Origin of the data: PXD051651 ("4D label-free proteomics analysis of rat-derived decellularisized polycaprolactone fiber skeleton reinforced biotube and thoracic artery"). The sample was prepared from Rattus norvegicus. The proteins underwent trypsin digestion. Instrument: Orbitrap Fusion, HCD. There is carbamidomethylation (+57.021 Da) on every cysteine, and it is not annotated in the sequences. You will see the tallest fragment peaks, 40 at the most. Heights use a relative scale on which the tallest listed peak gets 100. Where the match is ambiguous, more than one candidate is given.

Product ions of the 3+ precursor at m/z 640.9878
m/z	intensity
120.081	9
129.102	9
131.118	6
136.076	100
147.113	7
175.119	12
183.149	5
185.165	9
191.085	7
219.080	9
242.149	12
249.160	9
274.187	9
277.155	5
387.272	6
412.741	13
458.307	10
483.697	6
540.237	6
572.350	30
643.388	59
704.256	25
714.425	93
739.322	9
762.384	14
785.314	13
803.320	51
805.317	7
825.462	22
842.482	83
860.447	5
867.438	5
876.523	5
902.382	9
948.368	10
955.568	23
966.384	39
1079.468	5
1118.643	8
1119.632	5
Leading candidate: M(+15.99)AGPSEDVYLQAANALVR
Match probability: 0.95
Runners-up: -
Mods: oxidation on M1
Monoisotopic mass: 1919.9411 Da
Error: +0.2 ppm
Bonds covered: 12 of 17
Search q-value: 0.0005
Observed mass: 1919.942 Da
Labelled peaks: [(136.076, "Y immonium"), (175.119, "y1"), (191.085, "a2"), (219.080, "b2"), (242.149, "int LQ"), (249.160, "int YL-CO"), (274.187, "y2"), (277.155, "int YL"), (387.272, "y3"), (458.307, "y4"), (572.350, "y5"), (643.388, "y6"), (704.256, "b7"), (714.425, "y7"), (739.322, "b8-CH4SO"), (785.314, "b8-H2O"), (803.320, "b8"), (825.462, "y8-NH3"), (842.482, "y8"), (902.382, "b9-CH4SO"), (948.368, "b9-H2O"), (955.568, "y9"), (966.384, "b9"), (1079.468, "b10")]